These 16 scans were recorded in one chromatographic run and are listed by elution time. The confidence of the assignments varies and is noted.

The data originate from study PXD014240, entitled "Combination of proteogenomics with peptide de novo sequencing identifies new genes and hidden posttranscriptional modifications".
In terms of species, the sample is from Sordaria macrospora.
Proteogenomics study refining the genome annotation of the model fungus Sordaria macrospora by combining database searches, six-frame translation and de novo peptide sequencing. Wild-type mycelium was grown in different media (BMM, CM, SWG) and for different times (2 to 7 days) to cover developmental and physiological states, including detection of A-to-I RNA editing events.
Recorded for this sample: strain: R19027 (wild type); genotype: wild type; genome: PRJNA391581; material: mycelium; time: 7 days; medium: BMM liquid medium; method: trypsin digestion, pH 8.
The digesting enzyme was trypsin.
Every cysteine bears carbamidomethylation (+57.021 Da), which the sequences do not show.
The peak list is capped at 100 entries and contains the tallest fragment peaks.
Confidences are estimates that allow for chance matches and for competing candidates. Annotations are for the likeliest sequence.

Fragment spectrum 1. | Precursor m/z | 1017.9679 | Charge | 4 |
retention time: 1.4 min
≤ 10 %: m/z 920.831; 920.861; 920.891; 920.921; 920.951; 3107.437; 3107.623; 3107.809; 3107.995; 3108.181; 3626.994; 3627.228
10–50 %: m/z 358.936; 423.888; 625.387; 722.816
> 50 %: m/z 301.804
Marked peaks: none
Proposed peptide: no peptide assigned
Neutral mass: 4067.842 Da

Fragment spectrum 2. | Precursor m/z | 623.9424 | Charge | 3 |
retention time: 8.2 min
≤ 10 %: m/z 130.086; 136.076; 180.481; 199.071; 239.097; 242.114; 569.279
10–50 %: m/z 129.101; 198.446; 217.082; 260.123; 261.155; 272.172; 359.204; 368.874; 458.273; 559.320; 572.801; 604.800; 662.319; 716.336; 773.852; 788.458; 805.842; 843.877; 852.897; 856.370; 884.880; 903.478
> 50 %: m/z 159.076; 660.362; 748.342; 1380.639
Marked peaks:
ion	m/z
y1-18	129.101
y1-17	130.086
b2	159.076
y16^2+	856.370
y17^2+	884.880
Proposed peptide: TGVAINMADSGCM(+15.99)ENGVK
Probability correct: 0.30
Close rivals: TGVAINM(+15.99)ADSGCMENGVK (confidence 0.15)
The site of the modification is ambiguous.
Neutral mass: 1868.805 Da

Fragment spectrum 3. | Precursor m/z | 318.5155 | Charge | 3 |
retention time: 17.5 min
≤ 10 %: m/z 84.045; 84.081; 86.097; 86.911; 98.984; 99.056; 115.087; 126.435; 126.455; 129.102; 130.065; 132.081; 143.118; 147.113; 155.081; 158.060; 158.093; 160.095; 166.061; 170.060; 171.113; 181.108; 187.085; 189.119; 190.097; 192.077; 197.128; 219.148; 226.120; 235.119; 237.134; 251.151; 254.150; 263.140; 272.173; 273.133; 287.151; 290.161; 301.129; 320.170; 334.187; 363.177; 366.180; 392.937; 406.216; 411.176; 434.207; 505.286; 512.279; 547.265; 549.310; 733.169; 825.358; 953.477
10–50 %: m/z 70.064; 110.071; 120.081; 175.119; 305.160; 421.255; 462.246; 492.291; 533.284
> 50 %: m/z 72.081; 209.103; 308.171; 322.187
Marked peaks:
ion	m/z
immonium L/I	86.097
immonium F	120.081
LG-28 internal	143.118
b3^2+	158.093
LG internal	171.113
y1	175.119
y2-17	305.160
y2	322.187
b4	462.246
y4	492.291
Proposed peptide: TGRFLGFR
Probability correct: 0.35
Neutral mass: 952.525 Da

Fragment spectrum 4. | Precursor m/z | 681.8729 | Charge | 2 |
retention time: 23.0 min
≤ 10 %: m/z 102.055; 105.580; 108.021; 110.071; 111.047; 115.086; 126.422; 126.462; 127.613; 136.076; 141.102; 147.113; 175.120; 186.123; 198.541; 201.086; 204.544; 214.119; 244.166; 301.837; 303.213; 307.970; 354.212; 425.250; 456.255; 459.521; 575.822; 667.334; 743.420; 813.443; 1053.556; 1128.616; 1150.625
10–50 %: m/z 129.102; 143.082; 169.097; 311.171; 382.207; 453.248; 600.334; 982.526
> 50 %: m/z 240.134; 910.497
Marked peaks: none
Proposed peptide: no peptide assigned
Neutral mass: 1361.731 Da

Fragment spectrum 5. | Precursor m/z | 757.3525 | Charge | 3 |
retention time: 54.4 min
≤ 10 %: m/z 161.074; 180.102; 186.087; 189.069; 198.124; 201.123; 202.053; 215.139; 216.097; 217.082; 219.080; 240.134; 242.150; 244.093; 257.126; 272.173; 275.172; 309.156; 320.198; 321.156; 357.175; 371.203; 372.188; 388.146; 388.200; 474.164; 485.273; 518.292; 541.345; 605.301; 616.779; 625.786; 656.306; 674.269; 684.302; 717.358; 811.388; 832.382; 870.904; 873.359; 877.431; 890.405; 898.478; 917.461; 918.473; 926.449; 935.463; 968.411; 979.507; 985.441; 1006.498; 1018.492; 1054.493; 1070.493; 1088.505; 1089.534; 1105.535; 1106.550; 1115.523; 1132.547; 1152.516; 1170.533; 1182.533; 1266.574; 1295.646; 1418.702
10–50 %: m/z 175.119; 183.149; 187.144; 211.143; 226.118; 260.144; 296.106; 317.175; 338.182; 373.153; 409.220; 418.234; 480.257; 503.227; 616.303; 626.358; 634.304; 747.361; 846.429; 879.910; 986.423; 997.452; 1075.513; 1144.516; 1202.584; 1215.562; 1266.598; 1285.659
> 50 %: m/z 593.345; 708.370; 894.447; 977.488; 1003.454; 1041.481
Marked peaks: none
Proposed peptide: no confident match
Neutral mass: 2269.036 Da

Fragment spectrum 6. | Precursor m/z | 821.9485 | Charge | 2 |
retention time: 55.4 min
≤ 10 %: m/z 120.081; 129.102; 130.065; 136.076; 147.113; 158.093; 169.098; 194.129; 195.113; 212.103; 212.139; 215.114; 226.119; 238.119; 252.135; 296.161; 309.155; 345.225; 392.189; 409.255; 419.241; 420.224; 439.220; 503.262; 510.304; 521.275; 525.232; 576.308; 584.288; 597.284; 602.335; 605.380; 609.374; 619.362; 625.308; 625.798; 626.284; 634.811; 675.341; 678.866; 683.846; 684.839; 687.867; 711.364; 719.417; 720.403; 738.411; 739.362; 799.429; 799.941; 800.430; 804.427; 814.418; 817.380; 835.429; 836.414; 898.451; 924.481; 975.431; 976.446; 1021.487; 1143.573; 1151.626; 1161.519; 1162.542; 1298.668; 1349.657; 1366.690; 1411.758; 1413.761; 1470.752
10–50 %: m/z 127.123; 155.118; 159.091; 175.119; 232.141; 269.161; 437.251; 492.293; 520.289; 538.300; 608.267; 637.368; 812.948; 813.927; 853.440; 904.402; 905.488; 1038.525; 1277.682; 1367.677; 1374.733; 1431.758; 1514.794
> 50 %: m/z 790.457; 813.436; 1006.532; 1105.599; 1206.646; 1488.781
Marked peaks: none
Proposed peptide: no reliable match
Neutral mass: 1641.882 Da

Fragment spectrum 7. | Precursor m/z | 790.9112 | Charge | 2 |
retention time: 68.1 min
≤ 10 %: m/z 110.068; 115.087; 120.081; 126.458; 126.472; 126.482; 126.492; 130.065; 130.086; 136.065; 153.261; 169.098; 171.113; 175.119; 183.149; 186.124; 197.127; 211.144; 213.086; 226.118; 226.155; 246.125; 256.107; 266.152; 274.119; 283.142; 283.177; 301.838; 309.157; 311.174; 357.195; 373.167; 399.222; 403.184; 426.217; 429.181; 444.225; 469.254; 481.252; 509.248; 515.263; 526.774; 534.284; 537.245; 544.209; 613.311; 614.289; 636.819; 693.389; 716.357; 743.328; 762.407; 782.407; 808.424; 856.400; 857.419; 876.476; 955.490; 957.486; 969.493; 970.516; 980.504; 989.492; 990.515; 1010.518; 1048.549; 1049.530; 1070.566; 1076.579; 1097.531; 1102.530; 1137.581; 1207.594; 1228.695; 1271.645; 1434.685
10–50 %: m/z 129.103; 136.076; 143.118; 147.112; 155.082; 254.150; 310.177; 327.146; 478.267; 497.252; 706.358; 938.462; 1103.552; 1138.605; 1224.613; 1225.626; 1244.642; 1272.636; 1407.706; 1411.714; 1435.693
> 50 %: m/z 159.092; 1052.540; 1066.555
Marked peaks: none
Proposed peptide: not identified
Neutral mass: 1579.808 Da

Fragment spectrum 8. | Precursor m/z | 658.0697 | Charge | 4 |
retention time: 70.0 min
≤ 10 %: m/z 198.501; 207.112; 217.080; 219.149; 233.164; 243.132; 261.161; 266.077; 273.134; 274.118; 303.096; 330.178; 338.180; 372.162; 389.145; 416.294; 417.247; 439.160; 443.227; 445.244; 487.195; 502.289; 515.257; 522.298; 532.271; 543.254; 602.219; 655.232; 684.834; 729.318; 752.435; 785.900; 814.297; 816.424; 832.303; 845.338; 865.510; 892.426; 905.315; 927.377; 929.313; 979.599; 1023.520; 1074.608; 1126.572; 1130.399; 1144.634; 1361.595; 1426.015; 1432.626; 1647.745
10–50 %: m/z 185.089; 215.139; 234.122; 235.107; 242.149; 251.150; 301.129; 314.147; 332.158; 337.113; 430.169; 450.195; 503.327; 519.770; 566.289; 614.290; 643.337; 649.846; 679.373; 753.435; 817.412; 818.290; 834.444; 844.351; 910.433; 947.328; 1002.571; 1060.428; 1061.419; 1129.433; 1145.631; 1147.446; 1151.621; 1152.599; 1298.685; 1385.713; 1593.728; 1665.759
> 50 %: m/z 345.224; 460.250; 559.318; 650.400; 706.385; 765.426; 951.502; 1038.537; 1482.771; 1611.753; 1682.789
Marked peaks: none
Proposed peptide: unassigned
Neutral mass: 2628.250 Da

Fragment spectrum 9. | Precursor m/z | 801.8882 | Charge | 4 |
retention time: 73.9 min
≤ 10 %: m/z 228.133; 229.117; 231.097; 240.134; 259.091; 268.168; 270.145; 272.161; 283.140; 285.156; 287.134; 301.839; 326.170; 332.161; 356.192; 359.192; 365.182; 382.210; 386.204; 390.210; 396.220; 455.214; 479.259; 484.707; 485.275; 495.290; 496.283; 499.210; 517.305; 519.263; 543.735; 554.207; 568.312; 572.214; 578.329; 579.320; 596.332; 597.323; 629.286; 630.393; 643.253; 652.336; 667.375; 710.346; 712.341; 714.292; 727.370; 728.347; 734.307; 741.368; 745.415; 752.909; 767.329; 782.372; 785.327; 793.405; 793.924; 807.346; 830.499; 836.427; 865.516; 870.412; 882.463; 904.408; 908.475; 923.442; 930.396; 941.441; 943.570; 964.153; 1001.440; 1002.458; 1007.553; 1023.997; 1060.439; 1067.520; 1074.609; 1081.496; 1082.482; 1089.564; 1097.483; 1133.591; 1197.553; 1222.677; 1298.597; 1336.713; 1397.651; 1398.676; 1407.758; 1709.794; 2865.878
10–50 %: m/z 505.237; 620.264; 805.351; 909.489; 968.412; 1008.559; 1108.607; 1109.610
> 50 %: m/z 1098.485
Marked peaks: none
Proposed peptide: unidentified
Neutral mass: 3203.524 Da
Several fragments fit a peptide of similar m/z: VPANLTVYDIAGLTR/2 at m/z 801.95, with b3 268.168, b4 382.210, b5 495.290, y5 517.305, y6 630.393, y7 745.415, y9 1007.553, y10 1108.607

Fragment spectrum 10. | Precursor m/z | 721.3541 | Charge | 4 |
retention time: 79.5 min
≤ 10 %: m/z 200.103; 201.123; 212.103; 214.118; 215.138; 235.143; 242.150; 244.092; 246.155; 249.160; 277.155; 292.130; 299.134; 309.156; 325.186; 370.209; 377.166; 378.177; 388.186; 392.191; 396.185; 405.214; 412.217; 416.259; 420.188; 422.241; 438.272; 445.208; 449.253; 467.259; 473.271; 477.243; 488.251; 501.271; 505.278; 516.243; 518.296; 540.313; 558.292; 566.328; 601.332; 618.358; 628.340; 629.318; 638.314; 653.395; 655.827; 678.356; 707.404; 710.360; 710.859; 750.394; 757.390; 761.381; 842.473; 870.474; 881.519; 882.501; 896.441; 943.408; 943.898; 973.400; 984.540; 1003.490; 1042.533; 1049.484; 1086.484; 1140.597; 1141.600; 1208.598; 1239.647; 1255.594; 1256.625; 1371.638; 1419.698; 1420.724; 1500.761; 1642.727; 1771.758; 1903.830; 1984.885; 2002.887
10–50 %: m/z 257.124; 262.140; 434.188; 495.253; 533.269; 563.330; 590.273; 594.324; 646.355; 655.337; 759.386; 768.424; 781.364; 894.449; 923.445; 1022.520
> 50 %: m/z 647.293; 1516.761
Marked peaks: none
Proposed peptide: not identified
Neutral mass: 2881.387 Da
Several fragments fit a peptide of similar m/z: GAQYLLPPNSVVYLGGVGDDK/3 at m/z 721.38, with b3 257.124, y2 262.140, y3 377.166, b4 420.188, y4 434.188, b5 533.269, b6 646.355, y9 923.445, y10 1022.520, b11 1140.597, y15 1516.761

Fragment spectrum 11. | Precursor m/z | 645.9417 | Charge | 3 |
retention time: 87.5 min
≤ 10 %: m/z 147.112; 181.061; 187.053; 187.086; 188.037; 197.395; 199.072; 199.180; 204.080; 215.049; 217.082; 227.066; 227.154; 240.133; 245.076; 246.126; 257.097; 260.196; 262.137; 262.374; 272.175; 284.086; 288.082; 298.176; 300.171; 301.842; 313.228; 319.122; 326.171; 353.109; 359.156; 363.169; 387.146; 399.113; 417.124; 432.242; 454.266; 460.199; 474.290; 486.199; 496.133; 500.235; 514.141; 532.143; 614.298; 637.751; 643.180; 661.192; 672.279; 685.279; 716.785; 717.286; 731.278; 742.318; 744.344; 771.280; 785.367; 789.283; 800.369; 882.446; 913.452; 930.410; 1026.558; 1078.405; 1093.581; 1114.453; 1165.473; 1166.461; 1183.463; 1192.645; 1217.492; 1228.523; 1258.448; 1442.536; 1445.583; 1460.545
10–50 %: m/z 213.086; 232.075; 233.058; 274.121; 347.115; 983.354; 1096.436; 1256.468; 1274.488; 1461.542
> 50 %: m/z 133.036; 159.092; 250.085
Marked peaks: none
Proposed peptide: unknown
Neutral mass: 1934.803 Da

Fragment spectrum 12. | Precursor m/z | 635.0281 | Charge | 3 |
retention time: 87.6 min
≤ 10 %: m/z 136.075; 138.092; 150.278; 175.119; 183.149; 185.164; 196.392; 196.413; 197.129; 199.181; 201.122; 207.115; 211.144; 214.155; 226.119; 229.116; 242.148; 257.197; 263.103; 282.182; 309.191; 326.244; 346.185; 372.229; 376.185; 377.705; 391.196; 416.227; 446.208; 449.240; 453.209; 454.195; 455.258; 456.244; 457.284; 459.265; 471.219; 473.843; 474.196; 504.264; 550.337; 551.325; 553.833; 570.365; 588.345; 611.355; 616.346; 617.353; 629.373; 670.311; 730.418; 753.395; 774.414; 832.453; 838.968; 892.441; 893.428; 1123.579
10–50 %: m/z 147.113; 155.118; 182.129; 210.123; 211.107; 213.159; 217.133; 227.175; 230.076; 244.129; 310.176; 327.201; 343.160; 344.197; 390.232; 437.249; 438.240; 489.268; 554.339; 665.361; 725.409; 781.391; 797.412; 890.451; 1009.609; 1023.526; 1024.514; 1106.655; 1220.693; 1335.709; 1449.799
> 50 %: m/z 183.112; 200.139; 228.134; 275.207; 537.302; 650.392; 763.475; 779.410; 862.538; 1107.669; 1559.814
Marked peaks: none
Proposed peptide: unknown
Neutral mass: 1902.062 Da

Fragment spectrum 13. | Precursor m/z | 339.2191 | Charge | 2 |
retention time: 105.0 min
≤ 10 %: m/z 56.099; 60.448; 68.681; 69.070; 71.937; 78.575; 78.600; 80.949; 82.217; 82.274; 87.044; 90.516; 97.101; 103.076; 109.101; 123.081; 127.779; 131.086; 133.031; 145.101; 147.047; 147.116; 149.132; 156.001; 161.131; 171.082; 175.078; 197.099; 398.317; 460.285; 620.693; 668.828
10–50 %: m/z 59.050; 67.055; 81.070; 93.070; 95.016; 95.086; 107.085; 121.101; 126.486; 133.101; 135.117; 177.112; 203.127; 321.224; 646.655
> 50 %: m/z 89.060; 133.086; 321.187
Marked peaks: none
Proposed peptide: unassigned
Neutral mass: 676.424 Da

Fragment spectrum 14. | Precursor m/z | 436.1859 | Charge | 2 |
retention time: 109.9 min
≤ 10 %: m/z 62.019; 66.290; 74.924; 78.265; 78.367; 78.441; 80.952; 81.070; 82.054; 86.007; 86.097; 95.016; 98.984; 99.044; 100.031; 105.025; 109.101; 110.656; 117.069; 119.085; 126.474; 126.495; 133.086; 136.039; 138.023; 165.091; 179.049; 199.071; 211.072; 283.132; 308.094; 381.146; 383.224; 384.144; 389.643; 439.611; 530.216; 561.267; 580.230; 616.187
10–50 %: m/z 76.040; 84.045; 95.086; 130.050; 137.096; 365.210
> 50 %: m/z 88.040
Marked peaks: none
Proposed peptide: no peptide assigned
Neutral mass: 870.357 Da

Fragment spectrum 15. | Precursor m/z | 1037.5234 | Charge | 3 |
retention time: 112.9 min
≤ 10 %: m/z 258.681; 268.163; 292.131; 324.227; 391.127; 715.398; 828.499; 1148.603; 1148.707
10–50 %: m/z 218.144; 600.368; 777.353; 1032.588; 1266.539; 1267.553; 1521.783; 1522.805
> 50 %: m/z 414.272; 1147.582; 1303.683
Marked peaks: none
Proposed peptide: no peptide assigned
Neutral mass: 3109.548 Da

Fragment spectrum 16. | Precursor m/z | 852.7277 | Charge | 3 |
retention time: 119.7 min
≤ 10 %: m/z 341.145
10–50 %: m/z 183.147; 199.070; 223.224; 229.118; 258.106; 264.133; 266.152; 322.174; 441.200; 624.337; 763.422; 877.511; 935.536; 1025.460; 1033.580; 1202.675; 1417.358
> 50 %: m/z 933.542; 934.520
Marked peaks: none
Proposed peptide: none found
Neutral mass: 2555.161 Da